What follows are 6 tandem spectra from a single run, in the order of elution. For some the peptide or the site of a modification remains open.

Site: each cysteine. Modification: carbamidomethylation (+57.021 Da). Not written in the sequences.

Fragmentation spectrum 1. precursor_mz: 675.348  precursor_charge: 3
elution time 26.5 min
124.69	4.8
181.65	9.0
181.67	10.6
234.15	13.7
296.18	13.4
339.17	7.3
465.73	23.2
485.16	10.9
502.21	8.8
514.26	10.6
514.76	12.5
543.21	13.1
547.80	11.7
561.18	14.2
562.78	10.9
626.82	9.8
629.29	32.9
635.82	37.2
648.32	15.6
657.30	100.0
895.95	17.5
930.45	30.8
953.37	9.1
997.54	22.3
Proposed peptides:
1. ARHPGEPAGGPPPKPTAGDSK | 0.90
Molecular formula: C87H138N28O28
Cleavages seen: 5 of 20
Protein: Translation initiation factor IF-3 (infC, P9WKJ9)
Peak labels:
mz,ion
234.15,y2 +SK
997.54,y10
547.80,y11²⁺ +P
648.32,b6
930.45,b10
465.73,b10²⁺
514.26,b11²⁺ +P
562.78,b12²⁺ +P
895.95,b19²⁺

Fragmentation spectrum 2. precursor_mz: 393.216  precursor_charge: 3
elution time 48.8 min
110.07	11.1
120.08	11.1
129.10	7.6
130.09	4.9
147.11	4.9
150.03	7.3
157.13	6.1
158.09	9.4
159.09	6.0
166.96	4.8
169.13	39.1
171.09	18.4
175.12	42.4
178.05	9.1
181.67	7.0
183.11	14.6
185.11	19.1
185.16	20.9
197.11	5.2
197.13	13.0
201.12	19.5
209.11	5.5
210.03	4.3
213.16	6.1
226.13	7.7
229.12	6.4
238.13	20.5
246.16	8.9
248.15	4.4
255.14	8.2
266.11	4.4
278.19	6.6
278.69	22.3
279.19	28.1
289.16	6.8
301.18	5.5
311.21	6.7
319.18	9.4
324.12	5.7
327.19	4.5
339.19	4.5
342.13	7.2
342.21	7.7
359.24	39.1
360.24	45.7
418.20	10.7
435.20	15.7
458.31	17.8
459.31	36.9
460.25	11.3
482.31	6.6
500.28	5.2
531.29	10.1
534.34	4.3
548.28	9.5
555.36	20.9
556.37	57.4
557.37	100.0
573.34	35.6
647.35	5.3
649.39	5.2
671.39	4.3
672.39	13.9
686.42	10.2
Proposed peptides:
1. YRDLVIENR | 0.90
Molecular formula: C51H84N16O16
Cleavages seen: 6 of 8
Protein: Putative succinate-semialdehyde dehydrogenase [NADP(+)] 2 (gabD2, P9WNX7)
Peak labels:
mz,ion
175.12,y1 +R
289.16,y2 +N
418.20,y3 +E
531.29,y4 +I
435.20,b3 +YRD
548.28,b4 +L
647.35,b5 +V
158.09,y1-NH3

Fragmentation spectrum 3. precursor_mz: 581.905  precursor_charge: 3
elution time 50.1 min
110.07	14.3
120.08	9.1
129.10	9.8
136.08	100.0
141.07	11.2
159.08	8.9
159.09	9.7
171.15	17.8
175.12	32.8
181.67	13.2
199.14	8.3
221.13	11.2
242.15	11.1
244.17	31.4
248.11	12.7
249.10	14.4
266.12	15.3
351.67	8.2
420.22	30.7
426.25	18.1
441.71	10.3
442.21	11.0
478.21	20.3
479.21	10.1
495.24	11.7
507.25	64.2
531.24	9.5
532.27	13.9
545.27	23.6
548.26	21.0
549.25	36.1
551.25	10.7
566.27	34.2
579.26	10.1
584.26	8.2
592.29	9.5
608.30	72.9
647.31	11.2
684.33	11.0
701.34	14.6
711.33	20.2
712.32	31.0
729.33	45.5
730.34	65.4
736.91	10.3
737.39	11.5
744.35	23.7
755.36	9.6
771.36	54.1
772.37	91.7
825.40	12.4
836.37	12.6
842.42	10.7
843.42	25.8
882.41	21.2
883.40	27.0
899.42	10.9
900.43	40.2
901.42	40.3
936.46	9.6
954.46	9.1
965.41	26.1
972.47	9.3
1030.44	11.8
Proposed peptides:
1. ADGWM[Oxidation]HGGGDPDELDR | 0.90
Molecular formula: C71H102N22O28S
Cleavages seen: 6 of 15
Protein: Uncharacterized protein Rv0940c (Rv0940c, P9WKP1)
Peak labels:
mz,ion
175.12,y1 +R
532.27,y4 +ELD
647.31,y5 +D
744.35,y6 +P
1030.44,y10
584.26,y11²⁺ +H
478.21,y9-H2O²⁺
159.08,a2
110.07,Imm-H
159.09,Imm-W
Probable second peptide in the scan: QHTGAAYLQYTSGSTR (3+, m/z 580.95): b2 266.12, y4 420.22, y5 507.25, b6 566.27, y6 608.30, b7 729.33, y7 771.36, y8 899.42

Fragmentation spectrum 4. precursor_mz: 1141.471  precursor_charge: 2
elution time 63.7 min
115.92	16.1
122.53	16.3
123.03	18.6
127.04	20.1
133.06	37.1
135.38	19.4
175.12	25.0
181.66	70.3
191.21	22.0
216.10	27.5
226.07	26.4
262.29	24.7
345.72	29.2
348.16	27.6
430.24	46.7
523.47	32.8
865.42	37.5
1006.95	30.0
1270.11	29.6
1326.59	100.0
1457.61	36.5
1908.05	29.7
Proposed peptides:
1. TNM[Oxidation]DEFAMGSSTENSAYGPTR | 0.80
2. TNMDEFAM[Oxidation]GSSTENSAYGPTR | 0.05
Protein: Glutamyl-tRNA(Gln) amidotransferase subunit A (gatA, P9WQA1)
Peak labels (first sequence):
mz,ion
175.12,y1 +R
430.24,y4 +GPT
865.42,y8
1326.59,y13
1457.61,y14 +M
216.10,b2 +TN

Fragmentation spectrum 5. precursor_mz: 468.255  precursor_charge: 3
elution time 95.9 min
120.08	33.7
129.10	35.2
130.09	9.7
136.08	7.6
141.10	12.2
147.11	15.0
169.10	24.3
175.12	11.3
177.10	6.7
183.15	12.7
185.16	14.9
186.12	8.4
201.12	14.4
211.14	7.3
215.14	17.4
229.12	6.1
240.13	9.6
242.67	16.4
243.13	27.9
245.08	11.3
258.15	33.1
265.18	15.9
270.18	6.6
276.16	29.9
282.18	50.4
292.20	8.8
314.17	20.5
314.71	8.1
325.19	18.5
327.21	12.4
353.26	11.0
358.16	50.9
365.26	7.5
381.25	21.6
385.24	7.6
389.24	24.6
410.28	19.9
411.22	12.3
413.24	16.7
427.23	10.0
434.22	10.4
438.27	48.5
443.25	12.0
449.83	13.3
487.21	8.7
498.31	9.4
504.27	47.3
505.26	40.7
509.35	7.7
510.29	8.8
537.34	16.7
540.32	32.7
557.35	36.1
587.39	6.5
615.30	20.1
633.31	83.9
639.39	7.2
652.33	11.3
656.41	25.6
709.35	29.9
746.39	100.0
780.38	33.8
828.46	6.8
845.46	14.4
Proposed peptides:
1. IEAVPIAGFAQMR | 0.99
Molecular formula: C63H103N17O17S
Cleavages seen: 10 of 12
Protein: 3-oxoacyl-[acyl-carrier-protein] synthase 2 (kasB, P9WQD7)
Peak labels:
mz,ion
175.12,y1 +R
434.22,y3 +QM
505.26,y4 +A
652.33,y5 +F
709.35,y6 +G
780.38,y7 +A
243.13,b2 +IE
314.17,b3 +A
413.24,b4 +V
510.29,b5 +P
215.14,a2
385.24,a4
120.08,Imm-F
Probable second peptide in the scan: FKPALVLEDIEK (3+, m/z 467.94): y1 147.11, y2 276.16, y3 389.24, y4 504.27, b5 557.35, y5 633.31, b6 656.41, y6 746.39, y7 845.46

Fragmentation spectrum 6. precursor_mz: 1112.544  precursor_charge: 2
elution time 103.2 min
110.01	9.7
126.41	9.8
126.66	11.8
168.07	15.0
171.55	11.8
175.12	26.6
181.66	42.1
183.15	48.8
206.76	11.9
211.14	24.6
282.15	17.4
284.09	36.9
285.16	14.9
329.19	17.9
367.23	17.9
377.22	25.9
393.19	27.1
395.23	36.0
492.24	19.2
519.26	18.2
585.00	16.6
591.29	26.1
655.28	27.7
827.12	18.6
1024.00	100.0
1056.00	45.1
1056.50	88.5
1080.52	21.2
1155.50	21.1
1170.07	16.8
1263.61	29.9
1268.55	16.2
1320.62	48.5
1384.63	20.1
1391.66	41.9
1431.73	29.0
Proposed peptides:
1. LPPSINFAGPSPYIDFDAM[Oxidation]R | 0.90
Molecular formula: C102H150N24O30S
Cleavages seen: 7 of 19
Protein: Polyketide synthase Pks13 (pks13, I6X8D2)
Peak labels:
mz,ion
175.12,y1 +R
393.19,y3 +AM[Oxidation]
655.28,y5 +FD
1384.63,y12
1056.00,y19²⁺
211.14,b2 +LP
395.23,b4 +PS
591.29,y5-CH4SO
1263.61,y11-CH4SO
1320.62,y12-CH4SO
1391.66,y13-CH4SO
1024.00,y19-CH4SO²⁺
377.22,b4-H2O
183.15,a2
367.23,a4
282.15,internal PPS
1056.50,y19²⁺ isotope

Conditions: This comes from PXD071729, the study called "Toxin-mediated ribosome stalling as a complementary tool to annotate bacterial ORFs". Taxonomy: Mycobacterium tuberculosis H37Rv. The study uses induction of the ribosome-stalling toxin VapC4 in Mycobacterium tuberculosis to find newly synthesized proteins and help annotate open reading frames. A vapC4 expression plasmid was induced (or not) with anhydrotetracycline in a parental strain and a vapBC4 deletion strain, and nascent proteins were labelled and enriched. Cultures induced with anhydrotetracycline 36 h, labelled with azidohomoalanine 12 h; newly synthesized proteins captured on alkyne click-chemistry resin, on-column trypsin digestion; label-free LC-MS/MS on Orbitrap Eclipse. Peptides were produced with trypsin as the protease. Tandem mass spectra were obtained on Orbitrap Eclipse.